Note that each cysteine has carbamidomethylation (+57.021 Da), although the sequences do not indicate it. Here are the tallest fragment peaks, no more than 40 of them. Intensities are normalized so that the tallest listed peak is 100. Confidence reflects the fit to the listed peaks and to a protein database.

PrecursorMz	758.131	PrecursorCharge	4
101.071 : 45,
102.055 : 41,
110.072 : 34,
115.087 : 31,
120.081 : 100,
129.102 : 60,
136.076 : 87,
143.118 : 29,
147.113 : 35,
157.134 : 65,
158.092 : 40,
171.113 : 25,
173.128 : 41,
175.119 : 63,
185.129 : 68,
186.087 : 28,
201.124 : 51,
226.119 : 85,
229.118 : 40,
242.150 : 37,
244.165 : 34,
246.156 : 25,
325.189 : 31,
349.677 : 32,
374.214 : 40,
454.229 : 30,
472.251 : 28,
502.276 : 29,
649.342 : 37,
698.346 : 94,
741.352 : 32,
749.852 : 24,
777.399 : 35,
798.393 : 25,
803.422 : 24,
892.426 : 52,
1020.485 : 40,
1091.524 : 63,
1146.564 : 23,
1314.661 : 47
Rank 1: ALVQAQHPDWPAPQVEAVAQDQFQGAAR at M+1
Confidence: 0.90
Modifications: none; Chemical formula: C134H202N40O41; Share of listed intensity explained: 69%; Backbone bonds with an ion: 12 of 27; Protein's organism: Homo sapiens; Order not fixed by the main ion series: A1-L2, V3-W10, P11-A12, P13-V18, G25-A26
Peak annotations:
101.071 : 45 = Q immonium,
102.055 : 41 = E immonium,
110.072 : 34 = H immonium,
115.087 : 31 = none,
120.081 : 100 = F immonium,
129.102 : 60 = none,
136.076 : 87 = none,
143.118 : 29 = internal AV-CO,
147.113 : 35 = none,
157.134 : 65 = a_2+,
158.092 : 40 = y_1-NH3+,
171.113 : 25 = internal AV,
173.128 : 41 = none,
175.119 : 63 = y_1+,
185.129 : 68 = b_2+,
186.087 : 28 = internal QG,
201.124 : 51 = internal VE-CO,
226.119 : 85 = internal PQ,
229.118 : 40 = internal VE,
242.150 : 37 = internal AVA,
244.165 : 34 = none,
246.156 : 25 = y_2+,
325.189 : 31 = internal PQV,
349.677 : 32 = none,
374.214 : 40 = y_4+,
454.229 : 30 = internal PQVE,
472.251 : 28 = none,
502.276 : 29 = y_5+,
649.342 : 37 = y_6+,
698.346 : 94 = none,
741.352 : 32 = none,
749.852 : 24 = none,
777.399 : 35 = y_7+,
798.393 : 25 = none,
803.422 : 24 = none,
892.426 : 52 = y_8+,
1020.485 : 40 = y_9+,
1091.524 : 63 = y_10+,
1146.564 : 23 = b_10+,
1314.661 : 47 = b_12+

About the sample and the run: Species: Homo sapiens. Conditions of this sample: material: liver tissue; method: LC-MS/MS, Q Exactive HF. Digestion was done with trypsin. Frag. method: HCD.